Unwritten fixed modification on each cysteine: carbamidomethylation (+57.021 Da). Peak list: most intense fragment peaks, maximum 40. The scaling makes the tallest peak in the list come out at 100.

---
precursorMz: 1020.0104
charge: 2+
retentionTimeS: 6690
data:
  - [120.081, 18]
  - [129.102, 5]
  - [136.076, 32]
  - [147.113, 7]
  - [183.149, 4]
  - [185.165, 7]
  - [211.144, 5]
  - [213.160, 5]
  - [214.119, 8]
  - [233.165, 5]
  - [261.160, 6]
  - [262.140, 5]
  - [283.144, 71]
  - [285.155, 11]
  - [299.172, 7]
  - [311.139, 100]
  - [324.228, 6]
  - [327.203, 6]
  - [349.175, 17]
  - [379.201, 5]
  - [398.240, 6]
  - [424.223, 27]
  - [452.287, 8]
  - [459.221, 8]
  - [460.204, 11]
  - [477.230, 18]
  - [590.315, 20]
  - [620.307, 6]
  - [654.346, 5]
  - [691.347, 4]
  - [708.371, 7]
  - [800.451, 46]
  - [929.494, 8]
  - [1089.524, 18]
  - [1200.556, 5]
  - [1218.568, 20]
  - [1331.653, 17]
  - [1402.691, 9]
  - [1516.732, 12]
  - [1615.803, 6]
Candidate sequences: {"YFIVNALECEPLLQSDK": 0.99}
Modifications: only the fixed ones; Precursor error: -0.9 ppm; Explained intensity: 99%; Backbone bonds with an ion: 14 of 16; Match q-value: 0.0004
Marked peaks:
120.081  imm F
129.102  y1-H2O
136.076  imm Y
147.113  y1
183.149  internal-PL-CO
185.165  internal-IV-CO
211.144  internal-PL
213.160  internal-IV
214.119  internal-VN
233.165  internal-FI-CO
261.160  internal-FI
262.140  y2
283.144  a2
285.155  internal-VNA
299.172  internal-NAL
311.139  b2
324.228  internal-PLL
327.203  internal-IVN
349.175  y3
398.240  internal-IVNA
424.223  b3
452.287  internal-PLLQ
459.221  y4-H2O
460.204  y4-NH3
477.230  y4
590.315  y5
620.307  b5-NH3
654.346  internal-PLLQSD
691.347  b6-NH3
708.371  b6
800.451  y7
929.494  y8
1089.524  y9
1200.556  y10-H2O
1218.568  y10
1331.653  y11
1402.691  y12
1516.732  y13
1615.803  y14

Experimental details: Sample conditions: organism: Clostridium kluyveri-dominated enrichment culture; material: cell pellet; medium: mineral medium. Proteins were cut into peptides with trypsin. Fragment spectra were generated by HCD and measured on Q Exactive.